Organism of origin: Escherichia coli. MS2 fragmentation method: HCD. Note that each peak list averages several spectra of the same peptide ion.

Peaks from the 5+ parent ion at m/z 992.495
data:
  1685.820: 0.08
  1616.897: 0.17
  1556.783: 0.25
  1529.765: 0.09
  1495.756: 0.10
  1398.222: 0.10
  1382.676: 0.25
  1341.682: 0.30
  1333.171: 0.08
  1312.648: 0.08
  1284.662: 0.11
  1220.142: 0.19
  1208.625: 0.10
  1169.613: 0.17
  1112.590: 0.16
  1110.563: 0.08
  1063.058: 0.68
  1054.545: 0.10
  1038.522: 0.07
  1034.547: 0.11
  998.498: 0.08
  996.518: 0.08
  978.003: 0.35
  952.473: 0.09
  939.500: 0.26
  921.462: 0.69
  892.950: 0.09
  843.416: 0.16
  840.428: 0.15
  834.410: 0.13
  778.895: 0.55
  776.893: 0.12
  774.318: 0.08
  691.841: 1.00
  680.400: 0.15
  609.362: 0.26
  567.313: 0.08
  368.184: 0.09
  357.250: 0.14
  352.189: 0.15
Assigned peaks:
mz,ion
921.462,y19^2
1063.058,y22^2
778.895,y16^2
978.003,y20^2
1341.682,y27^2
939.500,b9
609.362,b6
1382.676,b15
1556.783,y16
1220.142,y25^2
1169.613,y24^2
843.416,y17^2
1112.590,y23^2
680.400,b7
840.428,b8
357.250,y3
834.410,y17-18^2
1034.547,y21^2
1284.662,y26^2
1208.625,y12
1495.756,b16
1398.222,y28^2
1054.545,y22-17^2
892.950,y18^2
996.518,b10
1333.171,y27-17^2
1685.820,y17
1110.563,b12
567.313,int(PDAVIA)
1038.522,y10
Match: LPDAVIAC(+57.02)VGGGSNAIGMFADFINETNVGLIGVEPGGHGIETGEHGAPLK
ID confidence: 90%
Chemical formula: C217H341N59O70S2; Theoretical neutral mass: 4957.4379 Da; Bonds covered: 24 of 49; From protein: Tryptophan synthase beta chain (trpB, P0A879); Protein's organism: Escherichia coli; Order taken from the database: L1-I6, S13-A15, G17-F22, P35-H38, G39-I40, E41-A47, P48-K50